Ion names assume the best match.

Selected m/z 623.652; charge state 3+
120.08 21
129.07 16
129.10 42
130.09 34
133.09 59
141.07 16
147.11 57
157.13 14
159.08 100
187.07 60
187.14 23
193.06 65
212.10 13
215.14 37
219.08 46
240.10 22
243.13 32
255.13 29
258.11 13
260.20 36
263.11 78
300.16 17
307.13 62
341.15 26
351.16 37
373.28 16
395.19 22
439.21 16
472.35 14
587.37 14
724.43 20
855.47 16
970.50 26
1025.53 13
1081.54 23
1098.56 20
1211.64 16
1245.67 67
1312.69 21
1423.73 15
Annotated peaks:
m/z 129.10: y1-18
m/z 130.09: y1-17
m/z 147.11: y1
m/z 159.08: a2
m/z 187.07: b2
m/z 187.14: y3^2
m/z 215.14: int. TL
m/z 240.10: int. EQ-18
m/z 243.13: int. LE
m/z 258.11: int. EQ
m/z 260.20: y2
m/z 300.16: b3
m/z 373.28: y3
m/z 472.35: y4
m/z 587.37: y5
m/z 724.43: y6
m/z 855.47: y7
m/z 970.50: y8
m/z 1081.54: y9-17
m/z 1098.56: y9
m/z 1211.64: y10
m/z 1312.69: y11
m/z 1423.73: y12-17
Proposed sequence: N[+0.9840]ALEQTLQDMHDVLLK
Conf.: high, 95%
PTMs: deamidation on N1
Molecular formula: C80H133N21O28S
Matched intensity: 53%
Bonds covered: 13 of 15
Taxon: Spodoptera frugiperda
Precursor neutral mass: 1867.934 Da

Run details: The study covers Spodoptera frugiperda and Trichoplusia ni. Proteogenomic resource study building genome assemblies and gene predictions for the insect cell lines Sf21 (Spodoptera frugiperda) and High Five (Trichoplusia ni). Deep proteomes of each cell line were acquired to validate predicted genes; there is no experimental treatment. Sample details: strain: Sf21; material: cells; extract: tryptic peptides, high pH reversed-phase prefractionated; method: MaxQuant Andromeda peak list, HCD FTMS. Enzyme: trypsin. Multiply charged fragments may be listed at their singly charged m/z, since the data were charge-deconvoluted.